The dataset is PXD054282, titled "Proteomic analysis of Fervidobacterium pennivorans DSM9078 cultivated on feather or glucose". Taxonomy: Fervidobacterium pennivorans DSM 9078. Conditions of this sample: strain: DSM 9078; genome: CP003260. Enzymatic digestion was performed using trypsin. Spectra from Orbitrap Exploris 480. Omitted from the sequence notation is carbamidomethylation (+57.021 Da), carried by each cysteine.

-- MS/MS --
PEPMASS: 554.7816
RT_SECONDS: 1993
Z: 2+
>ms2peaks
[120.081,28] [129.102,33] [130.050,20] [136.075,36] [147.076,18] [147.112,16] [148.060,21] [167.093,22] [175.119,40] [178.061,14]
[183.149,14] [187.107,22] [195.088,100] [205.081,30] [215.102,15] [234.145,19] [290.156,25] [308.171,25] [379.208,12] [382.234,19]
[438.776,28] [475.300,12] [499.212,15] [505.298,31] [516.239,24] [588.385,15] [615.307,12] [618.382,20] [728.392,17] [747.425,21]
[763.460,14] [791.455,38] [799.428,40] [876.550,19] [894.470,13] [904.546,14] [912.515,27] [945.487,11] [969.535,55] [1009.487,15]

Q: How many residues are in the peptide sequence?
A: Its length is 10 residues.

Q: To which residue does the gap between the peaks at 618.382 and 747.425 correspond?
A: Spacing 129.043 -> glutamate (E), residue mass 129.043.

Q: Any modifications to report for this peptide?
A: Yes - oxidation on M3.

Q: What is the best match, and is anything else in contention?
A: VDM(ox)EIGTLSK
Conf.: 99%
Other contenders: nothing close

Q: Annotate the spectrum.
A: 129.102 = y_1-18, 505.298 = y_5, 187.107 = a_2, 747.425 = y_7, 618.382 = y_6, 234.145 = y_2, 147.112 = y_1, 215.102 = b_2, 1009.487 = y_9, 945.487 = y_9-64
Another precursor seems to contribute: HGIALVPEDR, 2+, precursor 553.80. Ions: 175.119 = y_1, 195.088 = b_2, 308.171 = b_3, 379.208 = b_4, 516.239 = y_4, 615.307 = y_5, 728.392 = y_6, 799.428 = y_7, 912.515 = y_8, 969.535 = y_9